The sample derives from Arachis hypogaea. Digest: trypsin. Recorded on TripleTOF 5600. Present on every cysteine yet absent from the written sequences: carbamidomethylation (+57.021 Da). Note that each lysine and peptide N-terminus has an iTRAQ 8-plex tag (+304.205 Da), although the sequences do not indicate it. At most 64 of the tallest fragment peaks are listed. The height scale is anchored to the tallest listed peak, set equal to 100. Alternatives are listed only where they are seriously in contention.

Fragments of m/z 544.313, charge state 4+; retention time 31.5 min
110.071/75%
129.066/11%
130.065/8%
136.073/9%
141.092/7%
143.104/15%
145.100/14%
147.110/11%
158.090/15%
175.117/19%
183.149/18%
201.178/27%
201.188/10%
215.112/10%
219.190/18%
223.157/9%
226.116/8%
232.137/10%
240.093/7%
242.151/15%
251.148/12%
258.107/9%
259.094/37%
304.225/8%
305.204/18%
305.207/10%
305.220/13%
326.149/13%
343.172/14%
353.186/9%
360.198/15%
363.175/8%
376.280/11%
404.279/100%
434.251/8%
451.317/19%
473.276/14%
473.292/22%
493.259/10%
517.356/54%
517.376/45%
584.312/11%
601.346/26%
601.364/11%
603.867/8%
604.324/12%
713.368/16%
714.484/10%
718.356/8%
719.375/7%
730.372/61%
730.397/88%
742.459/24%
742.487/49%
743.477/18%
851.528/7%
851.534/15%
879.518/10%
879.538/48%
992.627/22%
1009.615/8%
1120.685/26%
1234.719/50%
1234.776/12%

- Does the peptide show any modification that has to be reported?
  Modifications to report: none.

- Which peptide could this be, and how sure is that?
  VLPQHLQNPIEQLQGR
Reliability: 0.99

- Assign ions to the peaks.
  110.071 is Imm-H; 158.090 is y1-NH3; 175.117 is y1; 215.112 is y2-NH3; 223.157 is internal HL-CO; 226.116 is internal PQ; 232.137 is y2; 242.151 is internal LQ; 251.148 is internal HL; 258.107 is internal EQ; 343.172 is y3-NH3; 360.198 is y3; 363.175 is internal PQH; 376.280 is a1; 404.279 is b1; 473.276 is y4; 517.356 is b2; 584.312 is y5-NH3; 601.346 is y5; 713.368 is y6-NH3; 714.484 is a4; 730.372 is y6; 742.487 is b4; 851.534 is a5; 879.538 is b5; 992.627 is b6; 1120.685 is b7; 1234.719 is b8